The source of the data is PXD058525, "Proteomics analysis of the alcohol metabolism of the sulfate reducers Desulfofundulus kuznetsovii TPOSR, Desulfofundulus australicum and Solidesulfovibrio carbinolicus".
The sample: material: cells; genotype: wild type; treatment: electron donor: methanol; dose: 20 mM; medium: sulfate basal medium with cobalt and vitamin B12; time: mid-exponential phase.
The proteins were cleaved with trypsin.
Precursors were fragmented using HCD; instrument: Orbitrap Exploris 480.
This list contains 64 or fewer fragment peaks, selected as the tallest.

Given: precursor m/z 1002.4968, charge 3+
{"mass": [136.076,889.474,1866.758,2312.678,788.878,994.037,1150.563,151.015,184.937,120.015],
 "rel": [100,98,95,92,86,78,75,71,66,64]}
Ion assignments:
889.474 → y9
1150.563 → b10
788.878 → b14^2
136.076 → imm(Y)
Best hit: EILEGKHDDLPEEAFYMVGTIDDAVAK - possible, 60%; alternatively none of these - possible, 40%